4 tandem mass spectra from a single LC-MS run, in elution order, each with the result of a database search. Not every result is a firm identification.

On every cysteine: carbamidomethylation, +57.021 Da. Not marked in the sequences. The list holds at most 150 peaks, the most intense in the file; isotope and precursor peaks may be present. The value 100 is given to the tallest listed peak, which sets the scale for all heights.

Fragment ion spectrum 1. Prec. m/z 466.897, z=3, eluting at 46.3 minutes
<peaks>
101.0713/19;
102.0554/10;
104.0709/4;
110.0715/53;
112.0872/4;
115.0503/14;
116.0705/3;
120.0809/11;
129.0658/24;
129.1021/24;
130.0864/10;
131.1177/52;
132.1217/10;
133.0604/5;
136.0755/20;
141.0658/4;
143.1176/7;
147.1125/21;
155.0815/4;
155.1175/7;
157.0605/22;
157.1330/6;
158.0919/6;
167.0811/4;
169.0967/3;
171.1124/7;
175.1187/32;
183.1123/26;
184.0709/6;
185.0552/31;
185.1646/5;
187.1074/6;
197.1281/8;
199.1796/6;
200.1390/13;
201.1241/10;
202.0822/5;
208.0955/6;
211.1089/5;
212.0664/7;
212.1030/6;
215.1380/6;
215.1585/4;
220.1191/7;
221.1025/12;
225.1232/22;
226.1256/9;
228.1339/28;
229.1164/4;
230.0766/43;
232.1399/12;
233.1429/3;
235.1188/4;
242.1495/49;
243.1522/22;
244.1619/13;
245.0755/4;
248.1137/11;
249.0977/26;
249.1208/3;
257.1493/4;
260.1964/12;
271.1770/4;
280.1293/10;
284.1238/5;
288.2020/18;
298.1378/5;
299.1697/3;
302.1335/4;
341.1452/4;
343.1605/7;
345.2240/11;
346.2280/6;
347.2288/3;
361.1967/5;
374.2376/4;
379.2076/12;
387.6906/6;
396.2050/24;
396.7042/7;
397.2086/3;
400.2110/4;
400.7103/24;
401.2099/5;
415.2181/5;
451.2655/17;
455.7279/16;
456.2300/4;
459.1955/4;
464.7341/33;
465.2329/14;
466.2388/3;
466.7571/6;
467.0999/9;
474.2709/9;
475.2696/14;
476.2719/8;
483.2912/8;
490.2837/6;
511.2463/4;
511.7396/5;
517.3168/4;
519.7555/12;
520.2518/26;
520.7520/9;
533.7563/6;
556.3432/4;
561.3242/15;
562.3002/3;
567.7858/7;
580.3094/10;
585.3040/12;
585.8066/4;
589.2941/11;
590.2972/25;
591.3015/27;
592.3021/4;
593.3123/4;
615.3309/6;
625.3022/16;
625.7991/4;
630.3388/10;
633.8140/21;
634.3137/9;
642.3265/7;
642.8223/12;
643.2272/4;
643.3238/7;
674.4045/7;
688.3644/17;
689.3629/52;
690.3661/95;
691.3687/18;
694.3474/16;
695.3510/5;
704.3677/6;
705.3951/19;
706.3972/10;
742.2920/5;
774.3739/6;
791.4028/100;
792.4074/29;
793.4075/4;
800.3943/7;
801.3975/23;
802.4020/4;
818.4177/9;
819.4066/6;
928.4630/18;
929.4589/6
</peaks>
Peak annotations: y1 +R at 175.1187, y2 +I at 288.2020, y3 +Y at 451.2655, y4 +E at 580.3094, y5 +N at 694.3474, y6 +P at 791.4028, y6++ at 396.2050, y7 +H at 928.4630, y7++ at 464.7341, y9++ +LQ at 585.3040, y10++ +N(+0.98) at 642.8223, b2 +NN(+0.98) at 230.0766, b3 +L at 343.1605, y1-NH3 at 158.0919, y2-NH3 at 271.1770, y4-H2O at 562.3002, y6-NH3 at 774.3739, y6-NH3++ at 387.6906, y7-H2O++ at 455.7279, y8-H2O++ at 519.7555, y8-NH3++ at 520.2518, y10-H2O++ at 633.8140, b2-H2O at 212.0664, a2 at 202.0822, int(PNE) at 341.1452, int(LQH) at 379.2076, Imm-Q at 101.0713, Imm-E at 102.0554, Imm-H at 110.0715, Imm-R-NH3 at 112.0872, Imm-Y at 136.0755, y6++ 13C at 396.7042, y6++ 13C2 at 397.2086, y7-H2O++ 13C at 456.2300, y7++ 13C at 465.2329, y8-NH3++ 13C at 520.7520, y9++ 13C at 585.8066, y10-H2O++ 13C at 634.3137, y10++ 13C at 643.3238, y5 13C at 695.3510, y6 13C at 792.4074, y6 13C2 at 793.4075, y7 13C at 929.4589
Putative peptide: NN(+0.98)LQHPNEYIR
Probability correct: 60%
Competing matches: N(+0.98)NLQHPNEYIR, 35%
Protein match: Coatomer subunit beta (AXG93_369s1130, A0A176VSJ2); Measured neutral mass: 1397.669 Da

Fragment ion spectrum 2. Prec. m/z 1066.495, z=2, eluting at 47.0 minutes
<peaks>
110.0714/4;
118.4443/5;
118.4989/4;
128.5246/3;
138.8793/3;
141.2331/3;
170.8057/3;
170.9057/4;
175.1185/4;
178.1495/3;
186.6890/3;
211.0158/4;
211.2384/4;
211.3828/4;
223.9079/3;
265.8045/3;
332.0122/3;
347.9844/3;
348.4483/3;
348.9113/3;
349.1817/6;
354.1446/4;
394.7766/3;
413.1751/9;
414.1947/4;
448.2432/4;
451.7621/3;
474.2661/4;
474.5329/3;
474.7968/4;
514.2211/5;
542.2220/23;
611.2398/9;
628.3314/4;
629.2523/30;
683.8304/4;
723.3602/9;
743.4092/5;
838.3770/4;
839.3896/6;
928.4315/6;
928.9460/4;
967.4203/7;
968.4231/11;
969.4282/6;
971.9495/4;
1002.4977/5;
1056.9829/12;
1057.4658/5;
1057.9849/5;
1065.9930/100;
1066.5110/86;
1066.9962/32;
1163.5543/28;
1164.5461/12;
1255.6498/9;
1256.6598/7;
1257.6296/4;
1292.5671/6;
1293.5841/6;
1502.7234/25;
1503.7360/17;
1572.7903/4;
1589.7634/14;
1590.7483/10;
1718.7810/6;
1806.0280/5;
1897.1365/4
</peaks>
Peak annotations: y1 +R at 175.1185, y3 +SS at 349.1817, y4 +V at 448.2432, y7 +STS at 723.3602, y8 +D at 838.3770, y9 +E at 967.4203, y11 +PV at 1163.5543, y12 +E at 1292.5671, y14 +PI at 1502.7234, y15 +S at 1589.7634, y16 +E at 1718.7810, y17++ +H at 928.4315, y18++ +S at 971.9495, b4 at 413.1751, b5 +E at 542.2220, b6 +S at 629.2523, b8 +PI at 839.3896, b9 +E at 968.4231, b12 +PVE at 1293.5841, b6-H2O at 611.2398, a5 at 514.2211, parent-H2O++ at 1056.9829, parent-NH3++ at 1057.4658, parent++ at 1065.9930, Imm-H at 110.0714, b9 13C at 969.4282, y14 13C at 1503.7360
Putative peptide: TSSHESPIEPVEDSTSVSSR via the M+1 peak
Probability correct: 99%
Calculated mass: 2129.9713 Da; Intensity explained: 56%; Cleavages seen: 13 of 19; Protein match: UBX domain-containing protein (Mp_4g19030, A0AAF6BBG3); Measured neutral mass: 2130.975 Da (M+1 peak)

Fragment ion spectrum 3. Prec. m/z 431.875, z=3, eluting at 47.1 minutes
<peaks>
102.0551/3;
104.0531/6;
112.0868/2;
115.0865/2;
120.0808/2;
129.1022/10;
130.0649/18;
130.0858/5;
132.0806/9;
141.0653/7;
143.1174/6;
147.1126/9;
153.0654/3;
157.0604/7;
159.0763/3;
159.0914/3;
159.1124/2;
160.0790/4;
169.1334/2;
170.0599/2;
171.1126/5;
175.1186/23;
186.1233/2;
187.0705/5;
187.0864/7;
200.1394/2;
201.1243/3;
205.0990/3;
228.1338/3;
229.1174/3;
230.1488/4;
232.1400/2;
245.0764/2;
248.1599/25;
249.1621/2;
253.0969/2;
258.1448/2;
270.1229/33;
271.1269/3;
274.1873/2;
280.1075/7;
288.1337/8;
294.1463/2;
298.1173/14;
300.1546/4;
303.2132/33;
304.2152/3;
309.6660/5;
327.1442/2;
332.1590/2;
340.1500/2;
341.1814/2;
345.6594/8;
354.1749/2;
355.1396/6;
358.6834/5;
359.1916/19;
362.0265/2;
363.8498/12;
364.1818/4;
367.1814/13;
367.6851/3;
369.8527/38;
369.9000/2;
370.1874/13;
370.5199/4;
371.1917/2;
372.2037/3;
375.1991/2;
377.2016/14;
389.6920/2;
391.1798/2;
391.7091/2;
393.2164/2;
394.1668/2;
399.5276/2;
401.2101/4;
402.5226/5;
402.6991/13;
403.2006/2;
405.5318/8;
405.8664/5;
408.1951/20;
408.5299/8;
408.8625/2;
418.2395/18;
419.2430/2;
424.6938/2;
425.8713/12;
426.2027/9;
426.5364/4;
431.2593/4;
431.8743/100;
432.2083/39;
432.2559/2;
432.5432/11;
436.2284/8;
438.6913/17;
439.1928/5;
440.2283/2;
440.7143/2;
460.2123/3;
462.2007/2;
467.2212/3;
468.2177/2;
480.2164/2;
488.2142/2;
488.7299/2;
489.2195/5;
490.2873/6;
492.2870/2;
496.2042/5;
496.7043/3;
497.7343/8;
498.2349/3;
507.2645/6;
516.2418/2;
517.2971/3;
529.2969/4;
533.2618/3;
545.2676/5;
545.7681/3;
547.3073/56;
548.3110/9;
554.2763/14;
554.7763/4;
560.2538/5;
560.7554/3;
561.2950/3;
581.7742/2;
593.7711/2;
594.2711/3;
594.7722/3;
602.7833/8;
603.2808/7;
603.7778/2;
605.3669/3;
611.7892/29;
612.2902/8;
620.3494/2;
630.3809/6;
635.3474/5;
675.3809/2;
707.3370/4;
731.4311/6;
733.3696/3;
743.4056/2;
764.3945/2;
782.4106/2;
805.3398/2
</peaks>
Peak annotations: y1 +R at 175.1186, y2 +K at 303.2132, y3 +D at 418.2395, y6++ +PLD(+37.95) at 391.1798, y7++ +V at 440.7143, y8++ +N at 497.7343, y8+++ at 332.1590, y9++ +L at 554.2763, y9+++ at 369.8527, y10++ +D at 611.7892, y10+++ at 408.1951, b2 +AD at 187.0705, b3 +L at 300.1546, b10++ at 560.2538, y3-NH3 at 401.2101, y8-H2O++ at 488.7299, y8-NH3++ at 489.2195, y9-H2O++ at 545.2676, y10-H2O++ at 602.7833, a2 at 159.0763, parent-H2O+++ at 425.8713, parent+++ at 431.8743, Imm-R-NH3 at 112.0868, y2 13C at 304.2152, y9+++ 13C at 370.1874, y9+++ 13C2 at 370.5199, y10+++ 13C at 408.5299, y10+++ 13C2 at 408.8625, y3 13C at 419.2430, parent-H2O+++ 13C at 426.2027, parent-H2O+++ 13C2 at 426.5364, parent+++ 13C at 432.2083, parent+++ 13C2 at 432.5432, y8++ 13C at 498.2349, y9-H2O++ 13C at 545.7681, y9++ 13C at 554.7763, b10++ 13C at 560.7554, y10-H2O++ 13C at 603.2808, y10-H2O++ 13C2 at 603.7778, y10++ 13C at 612.2902
Putative peptide: ADLNVPLDDKR, carrying a calcium ion in place of two protons (+37.947 Da) at an undetermined site
Probability correct: 90%
Protein match: Phosphoglycerate kinase (AXG93_1543s1030, A0A176VXE6); Measured neutral mass: 1292.603 Da

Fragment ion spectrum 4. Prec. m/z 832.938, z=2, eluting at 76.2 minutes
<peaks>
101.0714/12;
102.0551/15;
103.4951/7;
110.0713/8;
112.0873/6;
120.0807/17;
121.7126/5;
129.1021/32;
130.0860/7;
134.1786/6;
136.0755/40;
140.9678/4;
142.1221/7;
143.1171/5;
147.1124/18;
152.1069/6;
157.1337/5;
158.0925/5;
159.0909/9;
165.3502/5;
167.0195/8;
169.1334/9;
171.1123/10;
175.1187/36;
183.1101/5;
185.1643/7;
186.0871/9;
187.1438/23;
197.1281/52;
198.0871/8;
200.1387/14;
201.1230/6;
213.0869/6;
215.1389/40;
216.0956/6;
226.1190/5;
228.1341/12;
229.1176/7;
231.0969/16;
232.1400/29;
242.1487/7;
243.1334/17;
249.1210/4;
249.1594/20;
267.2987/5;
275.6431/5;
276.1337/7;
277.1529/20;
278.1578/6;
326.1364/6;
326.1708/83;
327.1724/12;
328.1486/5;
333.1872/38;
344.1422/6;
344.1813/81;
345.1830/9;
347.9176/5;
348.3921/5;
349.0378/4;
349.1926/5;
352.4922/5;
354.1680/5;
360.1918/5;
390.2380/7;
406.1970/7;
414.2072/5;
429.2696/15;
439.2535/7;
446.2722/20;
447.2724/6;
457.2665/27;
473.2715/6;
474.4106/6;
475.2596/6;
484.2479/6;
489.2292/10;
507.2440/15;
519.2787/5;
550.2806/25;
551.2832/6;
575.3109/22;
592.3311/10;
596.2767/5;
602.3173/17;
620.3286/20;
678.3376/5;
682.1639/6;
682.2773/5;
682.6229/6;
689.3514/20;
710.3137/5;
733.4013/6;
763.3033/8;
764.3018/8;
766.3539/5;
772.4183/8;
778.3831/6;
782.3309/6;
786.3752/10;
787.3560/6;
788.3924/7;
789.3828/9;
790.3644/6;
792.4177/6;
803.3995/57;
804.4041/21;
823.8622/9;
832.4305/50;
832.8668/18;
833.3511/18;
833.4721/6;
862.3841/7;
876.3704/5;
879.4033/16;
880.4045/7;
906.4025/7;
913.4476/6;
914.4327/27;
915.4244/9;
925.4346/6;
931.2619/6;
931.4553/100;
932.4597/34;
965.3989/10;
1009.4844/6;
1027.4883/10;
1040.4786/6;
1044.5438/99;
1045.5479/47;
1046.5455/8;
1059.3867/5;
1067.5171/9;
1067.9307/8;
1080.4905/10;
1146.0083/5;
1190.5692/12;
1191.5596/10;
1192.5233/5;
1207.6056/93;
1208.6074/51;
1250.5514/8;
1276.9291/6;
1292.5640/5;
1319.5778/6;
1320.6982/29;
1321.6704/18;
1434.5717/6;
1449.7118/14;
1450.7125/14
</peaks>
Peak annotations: y1 +R at 175.1187, y2 +G at 232.1400, y3 +T at 333.1872, y4 +L at 446.2722, y5 +E at 575.3109, y6 +N at 689.3514, y7 +N at 803.3995, y8 +Q at 931.4553, y9 +L at 1044.5438, y10 +Y at 1207.6056, y11 +L at 1320.6982, b2 +LT at 215.1389, b3 +E at 344.1813, b4 +L at 457.2665, b5 +Y at 620.3286, y1-NH3 at 158.0925, y7-NH3 at 786.3752, y8-H2O at 913.4476, y8-NH3 at 914.4327, y10-NH3 at 1190.5692, b2-H2O at 197.1281, b3-H2O at 326.1708, b4-H2O at 439.2535, b5-H2O at 602.3173, a2 at 187.1438, a4 at 429.2696, a5 at 592.3311, parent++ at 832.4305, int(TE-H2O) at 213.0869, int(TE) at 231.0969, int(LQ) at 242.1487, int(EL) at 243.1334, int(LY-CO) at 249.1594, int(LY) at 277.1529, int(LYL) at 390.2380, int(ELY) at 406.1970, int(TELY) at 507.2440, int(ELYL) at 519.2787, Imm-Q at 101.0714, Imm-E at 102.0551, Imm-R-NH3 at 112.0873, Imm-Y at 136.0755, int(LY) 13C at 278.1578, b3-H2O 13C at 327.1724, b3 13C at 345.1830, y4 13C at 447.2724, y7 13C at 804.4041, y8 13C at 932.4597, y9 13C at 1045.5479, y9 13C2 at 1046.5455, y10 13C at 1208.6074
Putative peptide: LTELYLQNNELTGR via the M+1 peak
Probability correct: 99%
Calculated mass: 1662.8577 Da; Intensity explained: 65%; Cleavages seen: 12 of 13; Measured neutral mass: 1663.861 Da (M+1 peak)

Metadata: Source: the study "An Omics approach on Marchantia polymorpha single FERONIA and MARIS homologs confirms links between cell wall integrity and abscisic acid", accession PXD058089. The biological material was derived from Marchantia polymorpha. The sample: run type: fraction series; material: thallus with rhizoids; pooled conditions: Tak-1, Tak-2, Mpfer-1, Mpmri-1; extract: strong cation exchange fractionation; fraction: SCX fraction 6. Protease: trypsin. Tandem mass spectra were obtained on Q Exactive Plus by means of HCD fragmentation.